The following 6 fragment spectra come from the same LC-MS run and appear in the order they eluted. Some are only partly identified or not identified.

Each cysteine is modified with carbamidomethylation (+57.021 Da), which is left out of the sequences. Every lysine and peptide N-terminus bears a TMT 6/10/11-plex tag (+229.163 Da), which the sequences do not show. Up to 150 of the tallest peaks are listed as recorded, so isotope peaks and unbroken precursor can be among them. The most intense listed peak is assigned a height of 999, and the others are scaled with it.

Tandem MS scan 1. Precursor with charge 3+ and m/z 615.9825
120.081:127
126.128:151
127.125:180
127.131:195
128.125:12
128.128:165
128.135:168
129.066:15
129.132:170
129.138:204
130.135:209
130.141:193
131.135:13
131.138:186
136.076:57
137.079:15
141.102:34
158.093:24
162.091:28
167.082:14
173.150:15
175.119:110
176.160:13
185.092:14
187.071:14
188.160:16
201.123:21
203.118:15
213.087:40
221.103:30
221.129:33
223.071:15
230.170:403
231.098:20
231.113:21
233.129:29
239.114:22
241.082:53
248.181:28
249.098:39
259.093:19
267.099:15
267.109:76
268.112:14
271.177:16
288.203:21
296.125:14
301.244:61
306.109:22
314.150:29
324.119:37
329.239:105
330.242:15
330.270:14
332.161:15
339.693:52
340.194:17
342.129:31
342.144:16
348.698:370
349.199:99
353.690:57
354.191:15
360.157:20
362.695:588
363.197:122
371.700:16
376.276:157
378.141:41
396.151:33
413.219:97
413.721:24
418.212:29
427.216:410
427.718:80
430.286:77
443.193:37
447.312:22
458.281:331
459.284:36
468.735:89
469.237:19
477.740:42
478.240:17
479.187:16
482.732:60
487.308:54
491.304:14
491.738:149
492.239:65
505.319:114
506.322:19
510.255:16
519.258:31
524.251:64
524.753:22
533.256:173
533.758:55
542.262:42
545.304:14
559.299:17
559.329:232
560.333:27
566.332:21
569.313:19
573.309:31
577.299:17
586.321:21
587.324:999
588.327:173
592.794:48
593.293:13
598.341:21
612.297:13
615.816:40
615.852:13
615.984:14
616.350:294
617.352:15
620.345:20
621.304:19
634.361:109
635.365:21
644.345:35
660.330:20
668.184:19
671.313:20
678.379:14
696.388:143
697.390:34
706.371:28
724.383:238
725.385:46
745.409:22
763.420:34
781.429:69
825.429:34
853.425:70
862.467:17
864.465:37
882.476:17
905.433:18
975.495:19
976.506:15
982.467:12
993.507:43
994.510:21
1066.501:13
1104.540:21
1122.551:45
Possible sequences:
  VEEHEE[Dehydrated]TFEEK, 60%
  VEEHEET[Dehydrated]FEEK, 25%
  something else, 15%
Protein: Neurofilament medium polypeptide (Nefm, P08553); Taxon: Mus musculus
Fragment ions for the leading candidate: 120.081 imm F, 126.128 reporter ion, 127.125 reporter ion, 127.131 reporter ion, 128.125 reporter ion, 128.128 reporter ion, 128.135 reporter ion, 129.132 reporter ion, 129.138 reporter ion, 130.135 reporter ion, 130.141 reporter ion, 131.135 reporter ion, 131.138 reporter ion, 185.092 internal E[Dehydrated]T-CO, 213.087 internal E[Dehydrated]T, 223.071 internal EE[Dehydrated]-H2O, 230.170 cleaved tag, 231.098 internal EE-CO, 239.114 internal EH-CO, 241.082 internal EE[Dehydrated], 249.098 internal EH-H2O, 259.093 internal EE, 267.109 internal EH, 268.112 internal EH M+1, 301.244 a1, 324.119 internal EE[Dehydrated]T-H2O, 329.239 b1, 330.242 b1 M+1, 342.129 internal EE[Dehydrated]T, 342.144 internal E[Dehydrated]TF-H2O, 353.690 b4-H2O++, 354.191 b4-H2O++ M+1, 360.157 internal E[Dehydrated]TF, 362.695 b4++, 363.197 b4++ M+1, 376.276 y1, 378.141 internal HEE[Dehydrated], 396.151 internal EEH, 418.212 b5-H2O++, 427.216 b5++, 427.718 b5++ M+1, 430.286 a2, 458.281 b2, 459.284 b2 M+1, 479.187 internal HEE[Dehydrated]T, 482.732 b6++, 487.308 y2-H2O, 505.319 y2, 506.322 y2 M+1, 524.251 b7-H2O++, 524.753 b7-H2O++ M+1, 533.256 b7++, 533.758 b7++ M+1, 559.329 a3, 560.333 a3 M+1, 569.313 b3-H2O, 587.324 b3, 588.327 b3 M+1, 615.984 parent+++, 616.350 y3-H2O, 617.352 y3-H2O M+1, 621.304 y8-H2O++, 634.361 y3, 635.365 y3 M+1, 671.313 b9++, 696.388 a4, 697.390 a4 M+1, 706.371 b4-H2O, 724.383 b4, 725.385 b4 M+1, 763.420 y4-H2O, 781.429 y4, 825.429 a5, 853.425 b5, 864.465 y5-H2O, 882.476 y5, 975.495 y6-H2O, 976.506 y6-H2O M+1, 993.507 y6, 994.510 y6 M+1, 1104.540 y7-H2O, 1122.551 y7

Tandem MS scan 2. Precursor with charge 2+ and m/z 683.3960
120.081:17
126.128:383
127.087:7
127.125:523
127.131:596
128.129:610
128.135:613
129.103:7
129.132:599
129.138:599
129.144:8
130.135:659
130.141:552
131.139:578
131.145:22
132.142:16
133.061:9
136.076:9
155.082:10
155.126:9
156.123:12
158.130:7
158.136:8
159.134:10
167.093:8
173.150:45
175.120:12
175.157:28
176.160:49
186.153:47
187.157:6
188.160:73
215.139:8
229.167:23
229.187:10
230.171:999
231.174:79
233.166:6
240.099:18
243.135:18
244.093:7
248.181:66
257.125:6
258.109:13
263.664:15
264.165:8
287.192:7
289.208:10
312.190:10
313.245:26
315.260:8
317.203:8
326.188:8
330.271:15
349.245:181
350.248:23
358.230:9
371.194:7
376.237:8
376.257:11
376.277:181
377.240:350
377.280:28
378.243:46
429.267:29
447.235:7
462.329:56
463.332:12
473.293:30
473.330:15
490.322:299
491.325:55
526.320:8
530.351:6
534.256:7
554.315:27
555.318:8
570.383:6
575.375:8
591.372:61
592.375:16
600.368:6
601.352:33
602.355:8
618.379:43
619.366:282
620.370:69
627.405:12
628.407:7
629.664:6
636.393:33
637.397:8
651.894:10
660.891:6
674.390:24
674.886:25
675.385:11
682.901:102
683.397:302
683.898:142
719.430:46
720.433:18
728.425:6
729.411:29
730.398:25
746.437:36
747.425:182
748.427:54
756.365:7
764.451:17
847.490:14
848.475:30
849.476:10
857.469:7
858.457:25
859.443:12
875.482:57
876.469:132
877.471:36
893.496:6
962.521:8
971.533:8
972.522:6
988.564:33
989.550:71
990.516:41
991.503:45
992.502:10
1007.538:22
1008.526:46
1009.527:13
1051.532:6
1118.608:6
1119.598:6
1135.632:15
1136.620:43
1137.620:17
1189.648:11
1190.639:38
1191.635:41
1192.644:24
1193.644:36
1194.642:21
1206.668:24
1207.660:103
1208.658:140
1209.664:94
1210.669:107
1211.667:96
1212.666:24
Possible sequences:
  FLEQQN[Deamidated]K, 70%
  FLEQ[Deamidated]QNK, 25%
Fragment ions for the leading candidate: 120.081 imm F, 126.128 reporter ion, 127.125 reporter ion, 127.131 reporter ion, 128.129 reporter ion, 128.135 reporter ion, 129.132 reporter ion, 129.138 reporter ion, 129.144 reporter ion, 130.135 reporter ion, 130.141 reporter ion, 131.139 reporter ion, 131.145 reporter ion, 132.142 reporter ion M+1, 215.139 internal LE-CO, 230.171 cleaved tag, 231.174 cleaved tag M+1, 240.099 internal EQ-H2O, 243.135 internal LE, 244.093 internal QN[Deamidated], 257.125 internal QQ, 258.109 internal EQ, 349.245 a1, 350.248 a1 M+1, 371.194 internal LEQ, 376.277 y1, 377.240 b1, 377.280 y1 M+1, 378.243 b1 M+1, 462.329 a2, 463.332 a2 M+1, 473.293 y2-H2O, 490.322 b2, 491.325 b2 M+1, 591.372 a3, 592.375 a3 M+1, 601.352 b3-H2O, 602.355 b3-H2O M+1, 619.366 b3, 620.370 b3 M+1, 674.390 parent-H2O++, 674.886 parent-NH3++, 675.385 parent-NH3++ M+1, 683.397 parent++, 683.898 parent++ M+1, 719.430 a4, 720.433 a4 M+1, 729.411 b4-H2O, 730.398 b4-NH3, 747.425 b4, 748.427 b4 M+1, 847.490 a5, 857.469 b5-H2O, 858.457 b5-NH3, 859.443 y5-NH3, 875.482 b5, 876.469 y5, 877.471 y5 M+1, 962.521 a6, 971.533 y6-H2O, 972.522 y6-NH3, 989.550 y6, 990.516 b6

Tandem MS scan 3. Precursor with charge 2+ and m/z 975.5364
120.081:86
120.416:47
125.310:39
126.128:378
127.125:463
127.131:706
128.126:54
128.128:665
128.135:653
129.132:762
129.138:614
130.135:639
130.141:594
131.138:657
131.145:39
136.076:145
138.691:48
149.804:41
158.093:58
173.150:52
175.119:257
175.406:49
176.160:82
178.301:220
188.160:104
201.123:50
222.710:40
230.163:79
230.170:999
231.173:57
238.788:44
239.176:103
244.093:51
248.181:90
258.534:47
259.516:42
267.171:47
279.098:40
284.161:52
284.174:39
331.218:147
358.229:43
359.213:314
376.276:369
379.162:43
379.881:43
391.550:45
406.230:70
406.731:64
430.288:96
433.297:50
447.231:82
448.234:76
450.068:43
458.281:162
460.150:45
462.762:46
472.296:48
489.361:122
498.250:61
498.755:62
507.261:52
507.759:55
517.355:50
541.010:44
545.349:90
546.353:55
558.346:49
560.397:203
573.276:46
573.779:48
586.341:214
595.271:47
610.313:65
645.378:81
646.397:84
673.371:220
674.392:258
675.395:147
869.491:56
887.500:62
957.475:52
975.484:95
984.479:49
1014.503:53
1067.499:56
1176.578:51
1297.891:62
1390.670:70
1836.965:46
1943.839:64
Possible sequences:
  Q[Deamidated]VQSLTCEVDALK, 98%
Error: +1.9 ppm; Intensity explained: 69%; Protein: Vimentin (Vim, P20152); Taxon: Mus musculus
Fragment ions: 126.128 reporter ion, 127.125 reporter ion, 127.131 reporter ion, 128.126 reporter ion, 128.128 reporter ion, 128.135 reporter ion, 129.132 reporter ion, 129.138 reporter ion, 130.135 reporter ion, 130.141 reporter ion, 131.138 reporter ion, 131.145 reporter ion, 230.170 cleaved tag, 231.173 cleaved tag M+1, 331.218 a1, 359.213 b1, 376.276 y1, 430.288 a2, 458.281 b2, 489.361 y2, 558.346 a3, 560.397 y3, 586.341 b3, 645.378 a4, 673.371 b4, 869.491 b6-H2O, 887.500 b6, 1176.578 b8, 1390.670 b10

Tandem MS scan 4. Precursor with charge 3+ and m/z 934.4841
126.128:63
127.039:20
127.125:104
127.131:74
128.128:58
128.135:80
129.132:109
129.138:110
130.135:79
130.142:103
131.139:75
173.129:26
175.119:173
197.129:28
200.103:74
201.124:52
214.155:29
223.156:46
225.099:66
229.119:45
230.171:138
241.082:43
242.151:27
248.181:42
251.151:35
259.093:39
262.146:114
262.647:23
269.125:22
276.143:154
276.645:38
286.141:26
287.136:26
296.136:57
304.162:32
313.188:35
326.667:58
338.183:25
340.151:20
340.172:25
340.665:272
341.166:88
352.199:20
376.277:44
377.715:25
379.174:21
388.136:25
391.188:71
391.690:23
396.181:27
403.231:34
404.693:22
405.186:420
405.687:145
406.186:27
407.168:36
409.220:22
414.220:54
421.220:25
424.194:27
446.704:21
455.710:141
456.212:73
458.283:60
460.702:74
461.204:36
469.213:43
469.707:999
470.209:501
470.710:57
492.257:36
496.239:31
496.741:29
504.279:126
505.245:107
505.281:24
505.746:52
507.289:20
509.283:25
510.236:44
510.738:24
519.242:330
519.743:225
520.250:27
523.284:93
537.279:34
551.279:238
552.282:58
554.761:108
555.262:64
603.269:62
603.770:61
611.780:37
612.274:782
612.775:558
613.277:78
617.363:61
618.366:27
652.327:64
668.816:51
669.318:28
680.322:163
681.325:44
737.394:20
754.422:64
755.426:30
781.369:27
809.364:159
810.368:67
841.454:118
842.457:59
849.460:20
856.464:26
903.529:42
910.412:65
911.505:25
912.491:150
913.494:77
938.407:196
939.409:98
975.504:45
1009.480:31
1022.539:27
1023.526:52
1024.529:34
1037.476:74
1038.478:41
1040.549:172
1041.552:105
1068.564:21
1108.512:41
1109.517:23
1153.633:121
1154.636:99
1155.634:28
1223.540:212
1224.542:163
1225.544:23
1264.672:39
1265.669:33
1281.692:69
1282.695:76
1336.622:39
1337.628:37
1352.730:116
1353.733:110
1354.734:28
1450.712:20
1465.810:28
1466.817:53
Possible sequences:
  SN[Ammonia-loss]HEEEVADLLAQIQASHITVER, 75%
  something else, 25%
Fragment ions: 126.128 reporter ion, 127.125 reporter ion, 127.131 reporter ion, 128.128 reporter ion, 128.135 reporter ion, 129.132 reporter ion, 129.138 reporter ion, 130.135 reporter ion, 130.142 reporter ion, 131.139 reporter ion, 173.129 internal TV-CO, 175.119 y1, 200.103 internal AQ, 201.124 internal TV, 214.155 internal QI-CO, 223.156 internal HI-CO, 225.099 internal SH, 229.119 internal EV, 230.171 cleaved tag, 241.082 internal EE-H2O, 242.151 internal QI, 251.151 internal HI, 259.093 internal EE, 276.143 b3++, 276.645 b3++ M+1, 286.141 internal VAD, 287.136 y2-NH3, 296.136 internal ASH, 304.162 y2, 313.188 internal LAQ, 338.183 internal SHI, 340.665 b4++, 341.166 b4++ M+1, 352.199 internal HIT, 377.715 y6++, 388.136 internal EEE, 396.181 b5-H2O++, 403.231 y3, 405.186 b5++, 405.687 b5++ M+1, 406.186 b5++ M+2, 409.220 internal ASHI, 414.220 b2, 424.194 internal QASH, 460.702 b6-H2O++, 461.204 b6-H2O++ M+1, 469.707 b6++, 470.209 b6++ M+1, 470.710 b6++ M+2, 504.279 y4, 505.281 y4 M+1, 510.236 b7-H2O++, 510.738 b7-H2O++ M+1, 519.242 b7++, 519.743 b7++ M+1, 520.250 b7++ M+2, 523.284 a3, 551.279 b3, 552.282 b3 M+1, 554.761 b8++, 555.262 b8++ M+1, 603.269 b9-H2O++, 603.770 b9-H2O++ M+1, 612.274 b9++, 612.775 b9++ M+1, 613.277 b9++ M+2, 617.363 y5, 618.366 y5 M+1, 652.327 a4, 668.816 b10++, 669.318 b10++ M+1, 680.322 b4, 681.325 b4 M+1, 737.394 y6-NH3, 754.422 y6, 755.426 y6 M+1, 781.369 a5, 809.364 b5, 810.368 b5 M+1, 841.454 y7, 842.457 y7 M+1, 910.412 a6, 912.491 y8, 913.494 y8 M+1, 938.407 b6, 939.409 b6 M+1, 1009.480 a7, 1022.539 y9-H2O, 1023.526 y9-NH3, 1024.529 y9-NH3 M+1, 1037.476 b7, 1038.478 b7 M+1, 1040.549 y9, 1041.552 y9 M+1, 1108.512 b8, 1109.517 b8 M+1, 1153.633 y10, 1154.636 y10 M+1, 1155.634 y10 M+2, 1223.540 b9, 1224.542 b9 M+1, 1225.544 b9 M+2, 1264.672 y11-NH3, 1265.669 y11-NH3 M+1, 1281.692 y11, 1282.695 y11 M+1, 1336.622 b10, 1337.628 b10 M+1, 1352.730 y12, 1353.733 y12 M+1, 1354.734 y12 M+2, 1465.810 y13

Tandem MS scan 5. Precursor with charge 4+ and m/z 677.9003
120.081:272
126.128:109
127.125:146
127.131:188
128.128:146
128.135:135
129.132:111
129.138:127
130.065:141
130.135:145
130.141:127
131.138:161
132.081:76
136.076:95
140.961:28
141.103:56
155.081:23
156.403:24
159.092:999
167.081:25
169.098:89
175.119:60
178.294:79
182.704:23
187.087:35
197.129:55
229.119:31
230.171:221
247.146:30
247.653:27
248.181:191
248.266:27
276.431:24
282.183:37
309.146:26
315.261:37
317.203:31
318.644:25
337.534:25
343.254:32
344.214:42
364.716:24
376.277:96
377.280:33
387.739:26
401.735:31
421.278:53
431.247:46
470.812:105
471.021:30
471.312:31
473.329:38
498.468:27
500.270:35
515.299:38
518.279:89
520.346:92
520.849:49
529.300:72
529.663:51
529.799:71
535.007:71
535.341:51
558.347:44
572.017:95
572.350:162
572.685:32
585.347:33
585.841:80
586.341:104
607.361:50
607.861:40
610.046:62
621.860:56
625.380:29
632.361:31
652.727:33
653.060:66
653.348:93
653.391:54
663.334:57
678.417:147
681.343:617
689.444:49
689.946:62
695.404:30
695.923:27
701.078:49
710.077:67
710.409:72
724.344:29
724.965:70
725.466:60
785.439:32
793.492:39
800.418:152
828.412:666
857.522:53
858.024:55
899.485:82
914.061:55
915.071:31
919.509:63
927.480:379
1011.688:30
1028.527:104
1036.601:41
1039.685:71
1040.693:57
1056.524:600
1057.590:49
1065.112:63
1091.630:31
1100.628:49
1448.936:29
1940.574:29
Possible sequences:
  RLTIQVVPIQAHQIEN[Deamidated]GALPALP, 40%
  something else, 60%
Fragment ions: 126.128 reporter ion, 127.125 reporter ion, 127.131 reporter ion, 128.128 reporter ion, 128.135 reporter ion, 129.132 reporter ion, 129.138 reporter ion, 130.135 reporter ion, 130.141 reporter ion, 131.138 reporter ion, 230.171 cleaved tag, 282.183 y3-H2O, 421.278 b5++, 470.812 b6++, 471.312 b6++ M+1, 520.346 b7++, 520.849 b7++ M+1, 572.017 b13+++, 572.350 b13+++ M+1, 572.685 b13+++ M+2, 652.727 b15+++, 653.060 b15+++ M+1, 653.391 b15+++ M+2, 689.444 b10++, 689.946 b10++ M+1, 710.077 b17+++, 710.409 b17+++ M+1, 724.965 b11++, 725.466 b11++ M+1, 793.492 b12++, 857.522 b13++, 858.024 b13++ M+1, 914.061 b14++, 1011.688 a7, 1039.685 b7, 1040.693 b7 M+1

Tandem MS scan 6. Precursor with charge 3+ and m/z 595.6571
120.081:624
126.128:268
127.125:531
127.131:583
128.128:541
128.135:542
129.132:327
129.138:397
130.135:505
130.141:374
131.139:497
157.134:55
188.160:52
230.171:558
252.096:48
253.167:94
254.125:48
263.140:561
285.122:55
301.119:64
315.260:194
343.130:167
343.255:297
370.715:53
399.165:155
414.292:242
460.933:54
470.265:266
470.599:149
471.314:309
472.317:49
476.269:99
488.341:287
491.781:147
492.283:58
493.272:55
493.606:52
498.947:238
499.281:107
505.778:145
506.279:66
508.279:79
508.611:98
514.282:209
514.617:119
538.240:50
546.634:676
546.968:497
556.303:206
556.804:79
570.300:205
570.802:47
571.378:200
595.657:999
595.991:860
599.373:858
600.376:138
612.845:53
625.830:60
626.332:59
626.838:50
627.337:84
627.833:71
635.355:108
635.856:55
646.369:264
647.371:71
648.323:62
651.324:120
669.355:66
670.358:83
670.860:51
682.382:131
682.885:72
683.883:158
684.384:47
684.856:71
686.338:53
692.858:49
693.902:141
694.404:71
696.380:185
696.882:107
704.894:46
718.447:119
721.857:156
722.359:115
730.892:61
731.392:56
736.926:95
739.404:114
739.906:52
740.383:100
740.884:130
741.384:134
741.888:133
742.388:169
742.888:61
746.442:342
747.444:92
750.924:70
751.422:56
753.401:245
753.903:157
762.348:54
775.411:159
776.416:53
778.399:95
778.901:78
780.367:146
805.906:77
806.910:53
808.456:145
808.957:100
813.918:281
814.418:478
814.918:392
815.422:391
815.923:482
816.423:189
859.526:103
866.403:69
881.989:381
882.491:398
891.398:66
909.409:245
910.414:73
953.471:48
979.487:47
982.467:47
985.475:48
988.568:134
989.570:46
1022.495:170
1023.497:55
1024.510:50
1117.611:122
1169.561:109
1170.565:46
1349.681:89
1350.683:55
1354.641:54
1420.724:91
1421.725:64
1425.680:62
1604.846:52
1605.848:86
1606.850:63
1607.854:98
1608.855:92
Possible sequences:
  LAGQFLEELRNPF with a sodium ion in place of a proton (+21.982 Da); the site is not settled, 90%
Protein: Myelin-oligodendrocyte glycoprotein (Mog, Q61885); Taxon: Mus musculus
Fragment ions: 120.081 imm F, 126.128 reporter ion, 127.125 reporter ion, 127.131 reporter ion, 128.128 reporter ion, 128.135 reporter ion, 129.132 reporter ion, 129.138 reporter ion, 130.135 reporter ion, 130.141 reporter ion, 131.139 reporter ion, 230.171 cleaved tag, 263.140 y2, 315.260 a1, 343.255 b1, 414.292 b2, 471.314 b3, 472.317 b3 M+1, 571.378 a4, 595.657 parent+++, 595.991 parent+++ M+1, 599.373 b4, 600.376 b4 M+1, 646.369 y5, 647.371 y5 M+1, 686.338 y11++, 696.380 b10-NH3++, 696.882 b10-NH3++ M+1, 704.894 b10++, 718.447 a5, 721.857 y12++, 722.359 y12++ M+1, 746.442 b5, 747.444 b5 M+1, 753.401 b11-NH3++, 753.903 b11-NH3++ M+1, 775.411 y6, 776.416 y6 M+1, 859.526 b6, 909.409 y7-NH3, 910.414 y7-NH3 M+1, 1022.495 y8-NH3, 1023.497 y8-NH3 M+1, 1024.510 y8-NH3 M+2, 1169.561 y9-NH3, 1170.565 y9-NH3 M+1, 1354.641 y11-NH3, 1425.680 y12-NH3

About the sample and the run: The sample was sourced from Mus musculus. The digestion used trypsin. Measured on Orbitrap Fusion Lumos.